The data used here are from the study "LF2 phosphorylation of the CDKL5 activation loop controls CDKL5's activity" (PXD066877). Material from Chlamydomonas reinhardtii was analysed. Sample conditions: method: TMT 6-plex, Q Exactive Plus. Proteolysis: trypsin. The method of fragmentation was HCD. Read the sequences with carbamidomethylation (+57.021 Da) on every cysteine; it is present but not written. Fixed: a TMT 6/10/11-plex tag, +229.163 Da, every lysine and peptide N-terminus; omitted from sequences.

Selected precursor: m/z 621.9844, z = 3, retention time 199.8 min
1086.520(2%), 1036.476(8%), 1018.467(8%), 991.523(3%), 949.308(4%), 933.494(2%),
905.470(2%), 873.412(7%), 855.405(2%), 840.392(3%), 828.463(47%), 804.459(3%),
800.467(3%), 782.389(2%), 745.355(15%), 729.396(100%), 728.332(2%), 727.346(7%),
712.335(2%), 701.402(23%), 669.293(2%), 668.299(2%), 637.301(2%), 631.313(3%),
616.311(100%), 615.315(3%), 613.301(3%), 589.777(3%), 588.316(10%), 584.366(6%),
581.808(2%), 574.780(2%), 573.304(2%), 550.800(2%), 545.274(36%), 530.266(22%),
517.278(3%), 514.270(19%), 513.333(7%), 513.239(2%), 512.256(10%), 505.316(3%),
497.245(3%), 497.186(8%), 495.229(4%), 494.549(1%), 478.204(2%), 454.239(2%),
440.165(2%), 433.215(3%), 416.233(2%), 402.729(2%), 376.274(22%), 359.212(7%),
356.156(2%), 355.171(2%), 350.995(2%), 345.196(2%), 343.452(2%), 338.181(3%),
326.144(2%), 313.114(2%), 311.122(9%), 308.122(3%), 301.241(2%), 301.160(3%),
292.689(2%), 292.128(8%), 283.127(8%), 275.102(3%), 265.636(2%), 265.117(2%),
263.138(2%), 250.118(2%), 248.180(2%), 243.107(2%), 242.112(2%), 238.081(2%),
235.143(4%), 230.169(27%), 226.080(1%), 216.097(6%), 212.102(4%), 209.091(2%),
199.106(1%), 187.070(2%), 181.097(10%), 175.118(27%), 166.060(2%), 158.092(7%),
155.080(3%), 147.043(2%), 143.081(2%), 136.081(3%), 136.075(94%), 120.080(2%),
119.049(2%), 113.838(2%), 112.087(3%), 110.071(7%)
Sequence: EGEAIVYQNTP(ox)GGQR
Posterior probability: 40%
Annotation: 112.087 -> imm(R-NH3); 136.075 -> imm(Y); 158.092 -> y1-NH3; 175.118 -> y1; 187.070 -> internal-GE; 216.097 -> internal-NT; 230.169 -> whole tag; 235.143 -> internal-VY-CO; 243.107 -> internal-QN; 263.138 -> internal-VY; 265.636 -> y5++; 292.128 -> internal-YQ; 356.156 -> internal-P(ox)GGQ; 359.212 -> b1; 416.233 -> b2; 513.239 -> y5-NH3; 517.278 -> a3; 530.266 -> y5; 545.274 -> b3; 588.316 -> a4; 613.301 -> y6-H2O; 616.311 -> b4; 631.313 -> y6; 701.402 -> a5; 727.346 -> y7-H2O; 728.332 -> y7-NH3; 729.396 -> b5; 745.355 -> y7; 800.467 -> a6; 828.463 -> b6; 855.405 -> y8-H2O; 873.412 -> y8; 991.523 -> b7; 1018.467 -> y9-H2O; 1036.476 -> y9